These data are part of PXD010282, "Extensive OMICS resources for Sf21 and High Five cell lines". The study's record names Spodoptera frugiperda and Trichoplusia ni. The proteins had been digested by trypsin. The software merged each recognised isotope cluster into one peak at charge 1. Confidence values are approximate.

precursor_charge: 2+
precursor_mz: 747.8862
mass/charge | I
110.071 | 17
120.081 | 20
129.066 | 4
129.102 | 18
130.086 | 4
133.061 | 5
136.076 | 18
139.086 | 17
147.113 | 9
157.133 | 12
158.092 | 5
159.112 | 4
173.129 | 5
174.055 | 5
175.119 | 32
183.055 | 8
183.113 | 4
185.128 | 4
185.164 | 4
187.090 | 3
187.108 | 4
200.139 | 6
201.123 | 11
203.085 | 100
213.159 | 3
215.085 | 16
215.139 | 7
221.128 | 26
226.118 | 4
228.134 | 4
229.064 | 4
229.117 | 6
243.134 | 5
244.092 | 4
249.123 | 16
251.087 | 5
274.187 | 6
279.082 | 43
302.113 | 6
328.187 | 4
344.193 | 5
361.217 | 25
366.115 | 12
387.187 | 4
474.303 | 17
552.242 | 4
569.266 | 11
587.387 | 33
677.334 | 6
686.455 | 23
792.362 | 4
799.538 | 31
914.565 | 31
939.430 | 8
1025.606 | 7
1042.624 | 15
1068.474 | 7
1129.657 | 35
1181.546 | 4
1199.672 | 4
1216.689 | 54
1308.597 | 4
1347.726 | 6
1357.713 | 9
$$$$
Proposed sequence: M(+15.99)MSSQDLVLLSVR [0.80]; or MM(+15.99)SSQDLVLLSVR [0.15]
Localization is not certain.
Precursor neutral mass: 1493.758 Da
Assignments for the first candidate: {"y1-17": 158.09, "SV-28 internal": 159.11, "LS-28 internal": 173.13, "y1": 175.12, "LS-18 internal": 183.11, "LV-28 internal": 185.16, "SV internal": 187.11, "LS internal": 201.12, "LV internal": 213.16, "b2-64": 215.09, "DL internal": 229.12, "QD internal": 244.09, "a2": 251.09, "y2": 274.19, "b2": 279.08, "DLV internal": 328.19, "y3-17": 344.19, "y3": 361.22, "b3": 366.12, "y4": 474.30, "y5": 587.39, "y6": 686.46, "y7": 799.54, "y8": 914.57, "y9-17": 1025.61, "y9": 1042.62, "y10": 1129.66, "y11": 1216.69, "y12": 1347.73}